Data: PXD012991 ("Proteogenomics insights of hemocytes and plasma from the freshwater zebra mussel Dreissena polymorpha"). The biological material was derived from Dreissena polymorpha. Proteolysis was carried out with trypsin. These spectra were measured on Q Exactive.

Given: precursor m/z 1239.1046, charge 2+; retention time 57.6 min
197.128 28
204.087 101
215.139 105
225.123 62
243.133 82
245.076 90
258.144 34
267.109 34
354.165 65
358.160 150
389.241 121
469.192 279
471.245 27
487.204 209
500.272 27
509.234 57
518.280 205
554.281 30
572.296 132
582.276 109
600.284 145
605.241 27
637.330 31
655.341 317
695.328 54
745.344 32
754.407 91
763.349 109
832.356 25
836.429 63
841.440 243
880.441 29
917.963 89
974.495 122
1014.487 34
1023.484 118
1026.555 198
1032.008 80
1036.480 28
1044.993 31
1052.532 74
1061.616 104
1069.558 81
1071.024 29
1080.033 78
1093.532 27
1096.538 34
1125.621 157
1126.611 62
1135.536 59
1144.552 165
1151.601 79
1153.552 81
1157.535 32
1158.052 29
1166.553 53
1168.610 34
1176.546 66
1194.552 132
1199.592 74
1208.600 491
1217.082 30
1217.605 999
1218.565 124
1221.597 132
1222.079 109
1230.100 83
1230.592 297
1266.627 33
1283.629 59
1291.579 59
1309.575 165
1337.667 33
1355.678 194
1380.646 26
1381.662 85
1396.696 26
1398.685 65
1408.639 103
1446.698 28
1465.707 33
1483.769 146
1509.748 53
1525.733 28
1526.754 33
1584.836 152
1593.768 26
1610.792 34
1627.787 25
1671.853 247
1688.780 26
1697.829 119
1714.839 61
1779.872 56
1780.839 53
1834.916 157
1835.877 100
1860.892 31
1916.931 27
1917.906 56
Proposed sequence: ELEDLYSTKDDVGK[Carbamyl]SVHELEK - 0.90
Modifications: carbamylation on K14
Backbone bonds with an ion: 14 of 20
Source protein: Myosin motor domain-containing protein (DPMN_026642, A0A9D4RDQ0)
Taxon: Dreissena polymorpha
Neutral mass: 2476.195 Da
Residues the ladder does not order: E1-L2, E3-D4, S7-T8, G13-K14, L19-K21
Peak identities: 389.241 -> y3 +LEK, 518.280 -> y4 +E, 655.341 -> y5 +H, 754.407 -> y6 +V, 841.440 -> y7 +S, 1069.558 -> y9 +GK[Carbamyl], 1168.610 -> y10 +V, 1398.685 -> y12 +DD, 1526.754 -> y13 +K, 1714.839 -> y15 +ST, 243.133 -> b2 +EL, 487.204 -> b4 +ED, 600.284 -> b5 +L, 763.349 -> b6 +Y, 1194.552 -> b10, 1309.575 -> b11 +D, 1408.639 -> b12 +V, 1044.993 -> b18++, 258.144 -> y2-H2O, 500.272 -> y4-H2O, 637.330 -> y5-H2O, 1052.532 -> y9-NH3, 1151.601 -> y10-NH3, 1266.627 -> y11-NH3, 1381.662 -> y12-NH3, 1509.748 -> y13-NH3, 1610.792 -> y14-NH3, 1697.829 -> y15-NH3, 1860.892 -> y16-NH3, 225.123 -> b2-H2O, 354.165 -> b3-H2O, 469.192 -> b4-H2O, 582.276 -> b5-H2O, 745.344 -> b6-H2O, 832.356 -> b7-H2O, 1176.546 -> b10-H2O, 1291.579 -> b11-H2O, 1036.480 -> b18-NH3++, 1157.535 -> b20-NH3++, 215.139 -> a2, 1166.553 -> a10, 1380.646 -> a12, 1230.100 -> prec-H2O++, 1230.592 -> prec-NH3++, 245.076 -> int. ED, 267.109 -> int. HE, 358.160 -> int. LED, 471.245 -> int. LEDL, 509.234 -> int. HELE